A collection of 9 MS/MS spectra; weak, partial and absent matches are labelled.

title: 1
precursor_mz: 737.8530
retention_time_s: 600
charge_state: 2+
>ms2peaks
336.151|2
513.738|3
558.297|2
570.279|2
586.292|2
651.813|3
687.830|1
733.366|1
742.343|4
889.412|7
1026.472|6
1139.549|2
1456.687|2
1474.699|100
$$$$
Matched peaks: 742.34 is y6; 889.41 is y7; 1026.47 is y8; 513.74 is y8²⁺; 1139.55 is y9; 570.28 is y9²⁺; 651.81 is y10²⁺; 336.15 is b3; 586.29 is b5; 733.37 is b6; 558.30 is a5; 1474.70 is p
Peptide matches: {"TAYLHFN(-17.03)ENVQR": "15%", "TAYLHFNEN(-17.03)VQR": "15%", "TAYLHFNENVQ(-17.03)R": "10%"}

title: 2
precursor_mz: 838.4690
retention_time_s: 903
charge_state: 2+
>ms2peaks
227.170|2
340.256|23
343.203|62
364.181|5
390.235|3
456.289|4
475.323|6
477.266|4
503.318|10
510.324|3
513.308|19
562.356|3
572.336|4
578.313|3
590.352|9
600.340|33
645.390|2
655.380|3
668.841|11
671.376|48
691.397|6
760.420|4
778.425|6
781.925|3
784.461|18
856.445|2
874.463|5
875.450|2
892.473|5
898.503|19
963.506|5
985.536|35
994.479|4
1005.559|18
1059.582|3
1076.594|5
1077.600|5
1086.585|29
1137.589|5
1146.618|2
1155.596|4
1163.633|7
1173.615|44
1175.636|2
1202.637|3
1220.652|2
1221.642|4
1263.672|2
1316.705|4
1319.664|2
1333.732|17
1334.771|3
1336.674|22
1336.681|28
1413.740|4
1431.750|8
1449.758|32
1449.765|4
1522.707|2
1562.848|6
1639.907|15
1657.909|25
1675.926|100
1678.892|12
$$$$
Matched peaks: 1173.62 is y12; 1336.68 is y13; 668.84 is y13²⁺; 1449.77 is y14; 1562.85 is y15; 781.93 is y15²⁺; 227.17 is b2; 340.26 is b3; 503.32 is b4; 645.39 is b6; 1155.60 is y12-H2O; 578.31 is y12-H2O²⁺; 1319.66 is y13-NH3; 1431.75 is y14-H2O; 475.32 is a4; 1675.93 is p
Peptide matches: {"LLIYAASTLQSGVPSR": "30%"}

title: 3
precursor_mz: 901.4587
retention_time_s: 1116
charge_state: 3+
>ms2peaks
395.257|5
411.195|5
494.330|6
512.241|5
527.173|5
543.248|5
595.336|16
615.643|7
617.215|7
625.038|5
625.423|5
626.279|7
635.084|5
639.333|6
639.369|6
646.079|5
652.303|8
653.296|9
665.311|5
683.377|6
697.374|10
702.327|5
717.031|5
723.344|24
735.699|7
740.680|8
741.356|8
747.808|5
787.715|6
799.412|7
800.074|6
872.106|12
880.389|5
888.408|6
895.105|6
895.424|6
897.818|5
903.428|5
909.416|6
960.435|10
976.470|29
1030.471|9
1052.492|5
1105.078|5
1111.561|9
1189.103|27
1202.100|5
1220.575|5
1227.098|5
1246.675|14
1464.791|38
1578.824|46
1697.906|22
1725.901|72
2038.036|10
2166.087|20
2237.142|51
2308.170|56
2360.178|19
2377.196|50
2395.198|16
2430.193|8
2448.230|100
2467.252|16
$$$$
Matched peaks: 665.31 is y7; 625.42 is b6; 595.34 is b12²⁺; 1246.68 is b13; 697.37 is b14²⁺; 1464.79 is b15; 1578.82 is b16; 1725.90 is b17; 2038.04 is b20; 2166.09 is b21; 2237.14 is b22; 2308.17 is b23; 2395.20 is b24; 960.44 is y10-NH3; 1220.58 is y12-H2O; 1030.47 is y21-H2O²⁺; 395.26 is b4-H2O; 494.33 is b5-H2O; 2377.20 is b24-H2O; 1189.10 is b24-H2O²⁺; 2448.23 is b25-H2O; 1697.91 is a17; 512.24 is internal-PSQQA
Peptide matches: {"VLLSVLGNHQGAGFANFPSQQAASAFA": "90%"}
Elemental formula: C122H184N34O36
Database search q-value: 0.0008
Cleavage: one end was not made by the enzyme

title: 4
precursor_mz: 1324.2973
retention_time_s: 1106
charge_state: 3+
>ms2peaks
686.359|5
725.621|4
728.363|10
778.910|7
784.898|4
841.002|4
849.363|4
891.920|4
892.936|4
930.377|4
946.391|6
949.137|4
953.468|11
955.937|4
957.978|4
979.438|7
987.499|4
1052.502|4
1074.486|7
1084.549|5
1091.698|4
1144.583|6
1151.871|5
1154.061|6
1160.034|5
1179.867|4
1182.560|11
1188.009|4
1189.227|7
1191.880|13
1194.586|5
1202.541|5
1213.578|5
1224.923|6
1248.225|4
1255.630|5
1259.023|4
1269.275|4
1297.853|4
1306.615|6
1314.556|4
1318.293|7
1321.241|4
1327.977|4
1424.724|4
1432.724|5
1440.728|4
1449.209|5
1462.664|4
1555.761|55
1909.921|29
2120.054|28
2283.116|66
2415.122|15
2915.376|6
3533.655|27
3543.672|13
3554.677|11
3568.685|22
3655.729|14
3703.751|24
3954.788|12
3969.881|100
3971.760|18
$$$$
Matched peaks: 1074.49 is y8; 1202.54 is y9; 1462.66 is y11; 2415.12 is y19; 1555.76 is b14; 1909.92 is b17; 2120.05 is b19; 2283.12 is b20; 3703.75 is b31; 953.47 is b9-H2O; 1213.58 is b11-H2O; 1318.29 is p-NH3³⁺; 3969.88 is p; 728.36 is internal-PEQPLY
Peptide matches: {"IGRFGYGYGPYQPVPEQPLYPQPYQPQYQQYTF at M+1": "90%"}
Elemental formula: C191H257N43O51
Protein match: Statherin (STATH, P02808)
Position in protein: 30-62
Protein's organism: Homo sapiens

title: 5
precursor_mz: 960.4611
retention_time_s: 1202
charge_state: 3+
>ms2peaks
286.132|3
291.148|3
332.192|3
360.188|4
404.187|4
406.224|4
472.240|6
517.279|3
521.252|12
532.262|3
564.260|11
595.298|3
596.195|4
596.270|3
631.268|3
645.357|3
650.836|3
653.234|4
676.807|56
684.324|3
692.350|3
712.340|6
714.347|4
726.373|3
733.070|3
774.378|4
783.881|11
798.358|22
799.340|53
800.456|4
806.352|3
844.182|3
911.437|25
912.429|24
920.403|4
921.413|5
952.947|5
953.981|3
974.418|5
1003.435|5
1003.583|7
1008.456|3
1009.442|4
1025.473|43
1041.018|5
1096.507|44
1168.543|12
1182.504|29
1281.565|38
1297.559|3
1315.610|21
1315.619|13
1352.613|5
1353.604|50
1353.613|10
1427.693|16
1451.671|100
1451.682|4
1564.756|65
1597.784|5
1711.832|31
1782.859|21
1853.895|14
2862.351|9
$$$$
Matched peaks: 406.22 is y4; 521.25 is y5; 684.32 is y6; 798.36 is y7; 911.44 is y8; 1025.47 is y9; 1096.51 is y10; 1427.69 is y13; 714.35 is y13²⁺; 1597.78 is y15; 564.26 is b5; 920.40 is b10; 1182.50 is b12; 1281.57 is b13; 1352.61 is b14; 1451.68 is b15; 1564.76 is b16; 1711.83 is b17; 1782.86 is b18; 1853.90 is b19; 1008.46 is y9-NH3; 360.19 is b3-H2O; 332.19 is internal-IFA; 404.19 is internal-FAAN; 921.41 is b10 M+1; 1353.61 is b14 M+1
Peptide matches: {"YTLADGGGNAFDVAVIFAANINYDTGTK at M+1": "75%", "YTLADGGGNAFDVAVIFAANIN(+0.98)YDTGTK": "10%"}

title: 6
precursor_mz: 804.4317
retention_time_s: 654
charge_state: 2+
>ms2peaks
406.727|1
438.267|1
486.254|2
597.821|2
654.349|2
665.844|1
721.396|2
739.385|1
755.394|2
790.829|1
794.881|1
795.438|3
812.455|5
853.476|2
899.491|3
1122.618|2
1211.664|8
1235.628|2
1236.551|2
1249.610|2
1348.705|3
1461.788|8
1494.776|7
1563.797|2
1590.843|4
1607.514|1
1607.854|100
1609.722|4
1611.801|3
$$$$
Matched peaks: 486.25 is y4; 755.39 is y7; 1494.78 is y15; 438.27 is b5; 654.35 is b7; 853.48 is b9; 1122.62 is b12; 1348.71 is b14; 1461.79 is b15; 739.39 is y15-NH3²⁺; 1607.85 is p
Peptide matches: {"IPGGLSEAKPATPEIQ": "90%"}
Elemental formula: C71H118N18O24
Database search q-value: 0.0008
Protein match: Cystatin-A (CSTA, P01040)
Position in protein: 2-17
Protein's organism: Homo sapiens
Cleavage: one end was not made by the enzyme

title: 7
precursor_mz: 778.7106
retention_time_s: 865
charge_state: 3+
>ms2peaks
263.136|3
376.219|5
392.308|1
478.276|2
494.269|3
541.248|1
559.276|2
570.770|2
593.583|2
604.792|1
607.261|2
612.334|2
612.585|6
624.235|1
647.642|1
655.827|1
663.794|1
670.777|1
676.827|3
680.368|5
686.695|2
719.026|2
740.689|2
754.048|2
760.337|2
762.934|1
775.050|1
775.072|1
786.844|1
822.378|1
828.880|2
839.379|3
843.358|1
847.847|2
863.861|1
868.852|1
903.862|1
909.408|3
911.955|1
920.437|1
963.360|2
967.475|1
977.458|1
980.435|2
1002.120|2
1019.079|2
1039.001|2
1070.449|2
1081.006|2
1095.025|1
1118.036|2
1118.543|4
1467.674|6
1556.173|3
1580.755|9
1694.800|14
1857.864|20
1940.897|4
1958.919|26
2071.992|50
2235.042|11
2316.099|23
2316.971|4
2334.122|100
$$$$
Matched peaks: 494.27 is y4; 680.37 is y6; 967.48 is y9; 676.83 is y13²⁺; 1467.67 is y14; 1580.76 is y15; 1694.80 is y16; 1857.86 is y17; 1958.92 is y18; 2071.99 is y19; 2235.04 is y20; 1118.04 is y20²⁺; 263.14 is b2; 376.22 is b3; 920.44 is y17-H2O²⁺; 1940.90 is y18-H2O; 2334.12 is p; 1118.54 is y20²⁺ M+1
Peptide matches: {"VYLTYNLDGGDRTADVSAFTR": "99%"}
Elemental formula: C102H156N28O35
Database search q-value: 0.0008
Cleavage: one end was not made by the enzyme

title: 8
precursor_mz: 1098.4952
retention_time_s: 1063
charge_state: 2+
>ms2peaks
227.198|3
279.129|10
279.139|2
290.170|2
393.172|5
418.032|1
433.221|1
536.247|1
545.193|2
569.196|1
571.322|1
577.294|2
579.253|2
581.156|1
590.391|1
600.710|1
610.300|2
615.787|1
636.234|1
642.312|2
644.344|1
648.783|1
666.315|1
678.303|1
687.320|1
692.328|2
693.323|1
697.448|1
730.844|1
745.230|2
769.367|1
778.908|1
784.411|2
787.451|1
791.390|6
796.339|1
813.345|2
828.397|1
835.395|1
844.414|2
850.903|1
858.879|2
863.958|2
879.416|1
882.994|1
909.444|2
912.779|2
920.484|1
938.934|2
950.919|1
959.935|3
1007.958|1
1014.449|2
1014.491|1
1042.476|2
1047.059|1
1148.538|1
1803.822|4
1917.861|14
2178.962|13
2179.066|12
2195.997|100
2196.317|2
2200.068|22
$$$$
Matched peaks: 279.13 is y2; 393.17 is y3; 579.25 is y4; 813.35 is y6; 577.29 is b6; 692.33 is b7; 791.39 is b8; 1803.82 is b16; 1917.86 is b17; 1007.96 is b18²⁺; 796.34 is y6-NH3; 950.92 is b17-NH3²⁺
Peptide matches: {"LSYGGVDVSDKFDYAWNPY": "90%"}
Elemental formula: C103H138N22O32
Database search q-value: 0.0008
Cleavage: one end was not made by the enzyme

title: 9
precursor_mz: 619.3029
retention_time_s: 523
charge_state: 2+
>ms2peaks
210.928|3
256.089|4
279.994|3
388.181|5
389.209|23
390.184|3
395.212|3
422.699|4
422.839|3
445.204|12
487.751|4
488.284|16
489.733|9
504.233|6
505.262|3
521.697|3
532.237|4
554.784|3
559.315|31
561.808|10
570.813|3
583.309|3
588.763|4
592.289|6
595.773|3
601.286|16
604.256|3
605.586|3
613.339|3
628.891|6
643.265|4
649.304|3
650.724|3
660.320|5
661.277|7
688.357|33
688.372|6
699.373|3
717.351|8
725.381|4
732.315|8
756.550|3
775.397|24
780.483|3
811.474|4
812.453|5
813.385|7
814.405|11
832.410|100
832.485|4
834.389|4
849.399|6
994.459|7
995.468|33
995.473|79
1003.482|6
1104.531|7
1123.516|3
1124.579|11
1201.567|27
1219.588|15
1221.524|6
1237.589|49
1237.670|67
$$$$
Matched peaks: 389.21 is y3; 488.28 is y4; 559.32 is y5; 688.36 is y6; 775.40 is y7; 832.41 is y8; 995.47 is y9; 554.78 is y10²⁺; 849.40 is b8; 814.41 is y8-H2O; 489.73 is y9-NH3²⁺; 388.18 is b3-H2O; 445.20 is b4-H2O; 532.24 is b5-H2O; 661.28 is b6-H2O; 732.32 is b7-H2O
Peptide matches: {"ELYGSEAVRTP(+15.99)": "50%"}

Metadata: Enzyme: trypsin. Spectra were acquired by CID fragmentation; the instrument was timsTOF Pro.